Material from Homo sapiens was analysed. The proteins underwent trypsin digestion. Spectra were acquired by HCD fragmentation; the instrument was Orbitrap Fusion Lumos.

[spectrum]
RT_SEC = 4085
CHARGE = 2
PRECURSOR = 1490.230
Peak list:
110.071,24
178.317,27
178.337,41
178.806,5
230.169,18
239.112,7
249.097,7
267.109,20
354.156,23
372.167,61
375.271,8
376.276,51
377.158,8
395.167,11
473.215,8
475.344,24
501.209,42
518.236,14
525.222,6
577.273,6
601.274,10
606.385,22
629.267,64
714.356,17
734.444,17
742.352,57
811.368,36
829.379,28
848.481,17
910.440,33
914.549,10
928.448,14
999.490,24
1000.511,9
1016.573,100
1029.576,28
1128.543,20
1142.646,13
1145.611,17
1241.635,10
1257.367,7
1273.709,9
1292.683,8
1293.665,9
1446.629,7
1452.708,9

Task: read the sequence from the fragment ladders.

The 2+ precursor at m/z 1490.230 corresponds to a neutral mass of 2978.445 Da.

y-ion series, C-terminus onward, starting at 19.018 (water plus a proton):
y1 376.276: +357.258 = K(+229.16)
y2 475.344: +99.068 = V
y3 606.385: +131.041 = M
y4 734.444: +128.059 = Q
y5 848.481: +114.037 = N
y7 1016.573: +168.092 = a gap consistent with A + P
y8 1145.611: +129.038 = E
y9 1292.683: +147.072 = F
y10 1452.708: +160.025 = C(+57.02)
From: last y ion; to: whole peptide (MH+); difference: 1526.74 = a gap, left open

In the b series, reading runs from the N-terminus and begins at a proton (1.007):
b 372.167: +371.160 = a gap, left open
b 501.209: +129.042 = E
b 629.267: +128.058 = Q
b 742.352: +113.085 = L/I
b 829.379: +87.027 = S
b 928.448: +99.069 = V
b 999.490: +71.042 = A
b 1128.543: +129.053 = E

Between the cleavages of b 1128.543 and y 1452.708, by the precursor mass: 399.21 = a gap, left open

Reading, N- to C-terminus: (371.160 Da)EQLSVAE(399.21 Da)C[Carbamidomethyl]FE(168.092 Da)NQMVK[TMT6plex] (unresolved stretches are given as masses). I and L are not distinguished.

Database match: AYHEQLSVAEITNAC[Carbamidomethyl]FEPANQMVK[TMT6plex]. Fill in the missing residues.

371.160: AYH, 371.159 by calculation
399.21: ITNA, 399.212 by calculation
168.092: PA, 168.090 by calculation
The whole peptide comes to 2978.447 Da, against 2978.445 measured.

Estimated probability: 0.99
Fragment assignments: 110.071 (H immonium), 230.169 (tag ion), 239.112 (internal HE-CO), 249.097 (internal HE-H2O), 267.109 (internal HE), 354.156 (b3-H2O+), 372.167 (b3+), 376.276 (y1+), 377.158 (internal HEQ-H2O), 395.167 (internal HEQ), 473.215 (a4+), 475.344 (y2+), 501.209 (b4+), 601.274 (a5+), 606.385 (y3+), 629.267 (b5+), 714.356 (a6+), 734.444 (y4+), 742.352 (b6+), 811.368 (b7-H2O+), 829.379 (b7+), 848.481 (y5+), 910.440 (b8-H2O+), 928.448 (b8+), 999.490 (b9+), 1016.573 (y7+), 1128.543 (b10+), 1145.611 (y8+), 1292.683 (y9+), 1452.708 (y10+)